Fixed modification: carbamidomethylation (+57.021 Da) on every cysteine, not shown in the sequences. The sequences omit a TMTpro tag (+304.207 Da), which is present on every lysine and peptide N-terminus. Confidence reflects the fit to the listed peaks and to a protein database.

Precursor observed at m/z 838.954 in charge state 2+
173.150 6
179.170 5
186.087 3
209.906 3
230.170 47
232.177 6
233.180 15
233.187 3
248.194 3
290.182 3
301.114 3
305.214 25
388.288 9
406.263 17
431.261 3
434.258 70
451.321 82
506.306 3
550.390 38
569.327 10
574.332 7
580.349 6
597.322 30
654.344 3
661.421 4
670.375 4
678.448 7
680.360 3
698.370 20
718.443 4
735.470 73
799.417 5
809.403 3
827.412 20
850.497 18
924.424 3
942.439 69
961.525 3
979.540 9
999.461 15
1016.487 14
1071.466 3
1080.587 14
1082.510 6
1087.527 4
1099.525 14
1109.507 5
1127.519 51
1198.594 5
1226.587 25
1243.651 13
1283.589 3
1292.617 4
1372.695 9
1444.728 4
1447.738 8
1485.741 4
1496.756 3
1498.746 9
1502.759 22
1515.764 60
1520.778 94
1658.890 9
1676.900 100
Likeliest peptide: EYTEDGQVK
Reliability: near certain
Alternatives: none
Mods: only the fixed ones; Calculated monoisotopic mass: 1675.8914 Da; Matched intensity: 67%; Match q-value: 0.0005; Species: Homo sapiens; Precursor neutral mass: 1675.893 Da; Residues whose order the peaks leave open: none
Annotated peaks:
186.09 → GQ internal
301.11 → DGQ internal
305.21 → intact tag
406.26 → a1
434.26 → b1
451.32 → y1
550.39 → y2
569.33 → a2
597.32 → b2
661.42 → y3-NH3
670.38 → a3
678.45 → y3
680.36 → b3-H2O
698.37 → b3
718.44 → y4-NH3
735.47 → y4
799.42 → a4
809.40 → b4-H2O
827.41 → b4
850.50 → y5
924.42 → b5-H2O
942.44 → b5
961.53 → y6-H2O
979.54 → y6
999.46 → b6
1080.59 → y7
1099.53 → a7
1109.51 → b7-H2O
1127.52 → b7
1198.59 → a8
1226.59 → b8
1243.65 → y8
1676.90 → precursor

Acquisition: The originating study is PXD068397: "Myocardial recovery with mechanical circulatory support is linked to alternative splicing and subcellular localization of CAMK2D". Derived from Homo sapiens. Protease for the digest: trypsin. For these measurements the instrument was Q Exactive HF-X. Fragments with a clear isotope pattern were recalculated as singly charged ions.